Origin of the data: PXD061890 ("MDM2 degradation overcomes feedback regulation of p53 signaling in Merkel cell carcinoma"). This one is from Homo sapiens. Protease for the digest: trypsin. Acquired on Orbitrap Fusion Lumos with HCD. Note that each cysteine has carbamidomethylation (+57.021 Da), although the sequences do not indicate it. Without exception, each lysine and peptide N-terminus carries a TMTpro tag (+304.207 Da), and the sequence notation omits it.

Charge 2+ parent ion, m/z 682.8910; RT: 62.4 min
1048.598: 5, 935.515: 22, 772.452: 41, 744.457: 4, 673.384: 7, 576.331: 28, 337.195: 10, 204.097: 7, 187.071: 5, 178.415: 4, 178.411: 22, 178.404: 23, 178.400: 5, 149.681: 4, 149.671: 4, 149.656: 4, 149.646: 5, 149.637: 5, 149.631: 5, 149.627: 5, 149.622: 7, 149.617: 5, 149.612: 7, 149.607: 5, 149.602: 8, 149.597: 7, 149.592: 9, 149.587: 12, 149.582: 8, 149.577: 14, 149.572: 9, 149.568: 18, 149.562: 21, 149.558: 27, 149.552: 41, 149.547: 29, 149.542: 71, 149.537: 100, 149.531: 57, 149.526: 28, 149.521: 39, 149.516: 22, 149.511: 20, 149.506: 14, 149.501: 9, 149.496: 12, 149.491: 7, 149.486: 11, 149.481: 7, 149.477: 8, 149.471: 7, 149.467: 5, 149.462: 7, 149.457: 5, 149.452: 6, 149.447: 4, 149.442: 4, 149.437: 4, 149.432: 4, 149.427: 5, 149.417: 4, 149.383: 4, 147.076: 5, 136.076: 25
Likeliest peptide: VGDPVYLLGQ
Assignment confidence: 99%
Alternative assignments: none in contention
Mods: only the fixed ones; Calculated monoisotopic mass: 1363.7672 Da; Precursor mass error: +0.2 ppm; Protein: Mitochondrial amidoxime-reducing component 1 (MTARC1, Q5VT66); Protein positions: 328-337; Observed mass: 1363.767 Da; Residues the ladder does not order: V1-D3
Explained peaks: 136.076 [immonium Y] | 147.076 [y1] | 187.071 [y2-NH3] | 204.097 [y2] | 576.331 [b3] | 673.384 [b4] | 744.457 [a5] | 772.452 [b5] | 935.515 [b6] | 1048.598 [b7]